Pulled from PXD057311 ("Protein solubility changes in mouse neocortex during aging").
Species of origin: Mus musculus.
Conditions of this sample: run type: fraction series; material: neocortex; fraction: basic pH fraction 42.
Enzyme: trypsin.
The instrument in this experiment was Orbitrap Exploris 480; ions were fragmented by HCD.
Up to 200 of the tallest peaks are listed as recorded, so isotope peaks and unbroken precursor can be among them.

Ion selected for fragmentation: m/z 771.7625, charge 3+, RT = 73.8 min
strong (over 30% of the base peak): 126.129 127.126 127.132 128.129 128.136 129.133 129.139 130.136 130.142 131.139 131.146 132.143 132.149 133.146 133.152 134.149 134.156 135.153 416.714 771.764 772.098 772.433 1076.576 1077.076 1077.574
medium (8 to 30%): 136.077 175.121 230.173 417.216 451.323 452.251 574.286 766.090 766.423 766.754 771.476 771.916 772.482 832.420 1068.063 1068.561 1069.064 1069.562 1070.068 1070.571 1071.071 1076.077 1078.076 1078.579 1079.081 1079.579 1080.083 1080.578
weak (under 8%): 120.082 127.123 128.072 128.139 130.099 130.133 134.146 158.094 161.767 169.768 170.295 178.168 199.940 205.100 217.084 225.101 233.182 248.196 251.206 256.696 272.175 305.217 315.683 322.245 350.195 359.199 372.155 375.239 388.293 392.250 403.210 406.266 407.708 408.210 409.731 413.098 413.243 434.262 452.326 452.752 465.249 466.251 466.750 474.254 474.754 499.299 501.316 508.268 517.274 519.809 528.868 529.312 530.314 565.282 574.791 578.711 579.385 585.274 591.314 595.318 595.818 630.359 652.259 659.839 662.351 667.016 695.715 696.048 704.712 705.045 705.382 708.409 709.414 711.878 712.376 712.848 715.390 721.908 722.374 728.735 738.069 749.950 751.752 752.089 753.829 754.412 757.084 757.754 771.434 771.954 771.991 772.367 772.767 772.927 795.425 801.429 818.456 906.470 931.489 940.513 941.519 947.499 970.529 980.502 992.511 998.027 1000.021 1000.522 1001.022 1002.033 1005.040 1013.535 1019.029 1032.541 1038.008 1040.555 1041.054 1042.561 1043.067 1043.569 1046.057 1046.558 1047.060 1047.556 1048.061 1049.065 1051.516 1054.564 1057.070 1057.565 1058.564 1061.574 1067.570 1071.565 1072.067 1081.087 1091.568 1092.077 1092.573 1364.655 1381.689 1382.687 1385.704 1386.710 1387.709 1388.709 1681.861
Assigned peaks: [(135.153, "reporter ion"), (771.764, "precursor+++"), (133.146, "reporter ion"), (131.146, "reporter ion"), (131.139, "reporter ion"), (132.149, "reporter ion"), (132.143, "reporter ion"), (134.149, "reporter ion"), (133.152, "reporter ion"), (134.156, "reporter ion"), (129.133, "reporter ion"), (127.132, "reporter ion"), (128.129, "reporter ion"), (130.136, "reporter ion"), (130.142, "reporter ion"), (129.139, "reporter ion"), (126.129, "reporter ion"), (128.136, "reporter ion"), (127.126, "reporter ion"), (766.423, "precursor-NH3+++ isotope"), (175.121, "y1+"), (766.090, "precursor-NH3+++"), (766.754, "precursor-NH3+++ 2nd isotope"), (574.286, "y5-NH3+"), (595.318, "y10++"), (305.217, "tag ion"), (474.254, "y8++"), (434.262, "b1+"), (375.239, "y3+"), (662.351, "y6+"), (409.731, "y7++"), (158.094, "y1-NH3+"), (406.266, "a1+"), (818.456, "y7+"), (591.314, "y5+"), (940.513, "y13++"), (947.499, "y8+"), (474.754, "y8++ isotope"), (595.818, "y10++ isotope"), (130.133, "reporter ion"), (1061.574, "b13-NH3++"), (134.146, "reporter ion"), (127.123, "reporter ion"), (465.249, "y8-H2O++"), (128.139, "reporter ion"), (659.839, "y11++"), (801.429, "y7-NH3+")]
Leading candidate: [TMTpro]-EK[TMTpro]EELEERASELSR
ID confidence: 99%
Modifications: a TMTpro tag on the N-terminus and a TMTpro tag on K2 | Molecular formula: C85[13C]14H167N23[15N]4O35 | Calculated monoisotopic mass: 2312.2469 Da | Precursor mass error: +8.1 ppm | Share of listed intensity explained: 52% | Bonds covered: 9 of 13 | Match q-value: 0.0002 | Protein: F-box only protein 41 (Fbxo41, Q6NS60) | Protein positions: 259-272 | Measured neutral mass: 2312.266 Da | Order not shown by the fragments: K2-E3, L5-E6, S10-E11, L12-S13